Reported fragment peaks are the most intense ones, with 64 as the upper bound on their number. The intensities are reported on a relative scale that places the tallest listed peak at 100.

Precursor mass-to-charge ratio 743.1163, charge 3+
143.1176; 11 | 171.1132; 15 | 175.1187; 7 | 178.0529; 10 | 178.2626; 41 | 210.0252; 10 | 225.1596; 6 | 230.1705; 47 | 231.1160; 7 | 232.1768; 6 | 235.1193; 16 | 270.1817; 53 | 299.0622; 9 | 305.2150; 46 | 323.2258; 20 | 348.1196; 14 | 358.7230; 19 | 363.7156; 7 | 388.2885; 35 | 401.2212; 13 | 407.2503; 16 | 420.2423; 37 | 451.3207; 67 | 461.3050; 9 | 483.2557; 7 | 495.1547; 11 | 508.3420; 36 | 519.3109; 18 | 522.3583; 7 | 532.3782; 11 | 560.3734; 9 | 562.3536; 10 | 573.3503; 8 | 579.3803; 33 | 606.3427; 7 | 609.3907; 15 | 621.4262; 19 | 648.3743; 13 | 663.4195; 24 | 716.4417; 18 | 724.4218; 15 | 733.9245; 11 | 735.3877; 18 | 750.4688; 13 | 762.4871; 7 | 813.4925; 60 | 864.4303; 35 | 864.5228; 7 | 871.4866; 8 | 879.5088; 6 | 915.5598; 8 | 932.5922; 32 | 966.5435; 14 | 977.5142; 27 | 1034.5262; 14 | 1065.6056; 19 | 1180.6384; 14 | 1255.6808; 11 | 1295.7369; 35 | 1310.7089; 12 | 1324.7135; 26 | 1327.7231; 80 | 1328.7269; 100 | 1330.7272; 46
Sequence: GLVMVK[TMTpro]PGSIQPHQK[TMTpro] 0.99
Modifications: a TMTpro tag on K6 and a TMTpro tag on K15; Formula: C88[13C]14H173N23[15N]4O25S; Precursor error: +4.6 ppm; Intensity explained: 37%; Backbone bonds with an ion: 9 of 14; Organism: Mus musculus
Assigned peaks: y1 451.32 | y4 813.49 | b3 270.18 | tag ion 305.22 | y9 1295.74 | y2 579.38 | b6 932.59 | internal-MVK[TMTpro] 663.42 | y3++ 358.72 | y3 716.44 | y6-NH3++ 519.31 | y4++ 407.25 | b2 171.11 | b4 401.22 | y9++ 648.37 | a2 143.12 | y2-NH3 562.35 | b6-NH3 915.56 | y10++ 864.52 | internal-PGSIQ 483.26 | internal-VMVK[TMTpro] 762.49

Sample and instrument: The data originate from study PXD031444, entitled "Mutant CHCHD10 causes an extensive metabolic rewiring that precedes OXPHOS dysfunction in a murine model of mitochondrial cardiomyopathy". Biological source: Mus musculus. Recorded for this sample: material: heart. The proteins were cleaved with trypsin. Spectra were acquired by HCD fragmentation; the instrument was Orbitrap Fusion Lumos.